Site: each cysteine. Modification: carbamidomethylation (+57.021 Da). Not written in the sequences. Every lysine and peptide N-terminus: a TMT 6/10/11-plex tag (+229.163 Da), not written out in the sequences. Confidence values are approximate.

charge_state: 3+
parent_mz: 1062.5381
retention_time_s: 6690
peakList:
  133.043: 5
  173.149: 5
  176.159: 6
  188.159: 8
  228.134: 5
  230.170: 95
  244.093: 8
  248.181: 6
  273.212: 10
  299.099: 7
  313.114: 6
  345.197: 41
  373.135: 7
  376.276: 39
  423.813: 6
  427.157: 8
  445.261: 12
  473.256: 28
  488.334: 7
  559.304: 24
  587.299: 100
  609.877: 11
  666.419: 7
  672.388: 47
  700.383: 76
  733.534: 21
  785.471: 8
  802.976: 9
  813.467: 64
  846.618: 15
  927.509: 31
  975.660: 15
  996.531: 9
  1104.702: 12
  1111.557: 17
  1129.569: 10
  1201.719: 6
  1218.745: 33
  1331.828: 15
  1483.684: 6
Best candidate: DQNILNS[Phospho]DQEDCLINEELKK
Confidence: 0.99
Precursor mass error: -0.2 ppm
Explained intensity: 92%
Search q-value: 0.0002
Species: Plasmodium falciparum
Precursor neutral mass: 3184.592 Da
Residues the ladder does not order: S7-D11, C12-L13
Fragment ions: 133.043 -> immonium C(cam), 228.134 -> int NI, 230.170 -> whole tag, 244.093 -> int DQ, 345.197 -> b1, 373.135 -> int DQE, 376.276 -> y1, 423.813 -> y3++, 445.261 -> a2, 473.256 -> b2, 488.334 -> y4++, 559.304 -> a3, 587.299 -> b3, 609.877 -> y6++, 666.419 -> y7++, 672.388 -> a4, 700.383 -> b4, 733.534 -> y2, 785.471 -> a5, 802.976 -> y9++, 813.467 -> b5, 846.618 -> y3, 927.509 -> b6, 975.660 -> y4, 996.531 -> b7-H3PO4, 1104.702 -> y5, 1111.557 -> b8-H3PO4, 1201.719 -> y6-NH3, 1218.745 -> y6, 1331.828 -> y7, 1483.684 -> b11-H3PO4

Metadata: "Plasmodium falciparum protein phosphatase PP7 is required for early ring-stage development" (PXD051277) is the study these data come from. Biological source: Plasmodium falciparum 3D7. Sample details: strain: 3D7 DiCre PP7-HA:loxP; material: schizonts (saponin-lysed parasite pellet); medium: RPMI 1640 with Albumax II in human erythrocytes; extract: SMOAC phosphopeptide enrichment, basic reversed-phase fractionation; tmt channels: vehicle (DMSO) vs rapamycin-induced PP7 disruption, 5 each; fraction: fraction 4. Digestion was done with trypsin. The peptide ions were fragmented by HCD; the mass spectrometer was Orbitrap Eclipse.